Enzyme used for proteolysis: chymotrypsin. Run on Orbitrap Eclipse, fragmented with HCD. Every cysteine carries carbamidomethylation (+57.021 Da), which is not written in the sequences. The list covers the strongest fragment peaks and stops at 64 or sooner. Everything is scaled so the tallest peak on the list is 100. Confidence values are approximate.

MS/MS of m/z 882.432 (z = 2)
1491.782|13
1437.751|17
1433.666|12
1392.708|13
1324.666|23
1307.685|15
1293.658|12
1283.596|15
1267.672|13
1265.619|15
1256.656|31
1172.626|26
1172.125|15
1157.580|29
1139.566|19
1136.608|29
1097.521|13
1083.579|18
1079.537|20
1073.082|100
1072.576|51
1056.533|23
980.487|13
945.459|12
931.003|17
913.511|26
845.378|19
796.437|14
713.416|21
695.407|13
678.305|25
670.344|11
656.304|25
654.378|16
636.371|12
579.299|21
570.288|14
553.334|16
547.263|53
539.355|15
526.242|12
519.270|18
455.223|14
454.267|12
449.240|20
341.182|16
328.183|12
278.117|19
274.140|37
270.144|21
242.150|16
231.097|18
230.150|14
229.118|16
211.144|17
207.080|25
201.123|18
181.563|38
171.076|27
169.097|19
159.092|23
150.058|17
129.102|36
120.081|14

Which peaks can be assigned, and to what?
y1 150.06; y2 207.08; y3 278.12; b2 230.15; b5 539.36; b7 713.42; b10 1056.53; b11 1157.58; b11^2 579.30; b12 1256.66; b7-18 695.41; b11-18 1139.57; b11-18^2 570.29; b13-18^2 670.34; int. VSS 274.14

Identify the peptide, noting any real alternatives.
{"KTPLVSSPMDTVTEAGM": 0.99}

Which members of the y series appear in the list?
y1, y2 and y3.